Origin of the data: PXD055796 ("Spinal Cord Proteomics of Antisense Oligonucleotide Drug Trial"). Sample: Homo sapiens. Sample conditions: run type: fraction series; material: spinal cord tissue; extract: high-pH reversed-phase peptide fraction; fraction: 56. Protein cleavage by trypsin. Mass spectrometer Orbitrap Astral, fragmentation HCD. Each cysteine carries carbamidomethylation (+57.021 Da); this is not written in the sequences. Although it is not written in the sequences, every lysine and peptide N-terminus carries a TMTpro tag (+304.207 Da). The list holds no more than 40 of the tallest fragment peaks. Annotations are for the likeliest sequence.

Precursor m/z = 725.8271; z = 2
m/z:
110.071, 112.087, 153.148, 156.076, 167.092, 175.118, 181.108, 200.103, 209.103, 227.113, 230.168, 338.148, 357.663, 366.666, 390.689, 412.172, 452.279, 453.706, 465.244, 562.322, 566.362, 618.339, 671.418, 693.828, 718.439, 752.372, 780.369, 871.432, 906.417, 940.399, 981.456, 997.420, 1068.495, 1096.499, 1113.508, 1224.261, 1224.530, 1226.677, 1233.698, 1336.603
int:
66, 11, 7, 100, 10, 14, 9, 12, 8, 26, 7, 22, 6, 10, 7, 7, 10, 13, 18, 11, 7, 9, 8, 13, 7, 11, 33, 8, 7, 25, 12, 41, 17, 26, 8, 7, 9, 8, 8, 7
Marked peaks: imm H at 110.071, y1 at 156.076, int(QA) at 200.103, y2-H2O at 209.103, y2 at 227.113, y3-NH3 at 338.148, b1 at 465.244, a3 at 752.372, b3 at 780.369, b4 at 940.399, b5 at 997.420, a6 at 1068.495, b6 at 1096.499, b7 at 1224.530
Putative peptide: CEWCGVQAH - 99%
Monoisotopic mass: 1449.6454 Da
Precursor mass error: -4.0 ppm
Bond coverage: 7 of 8
Organism: Homo sapiens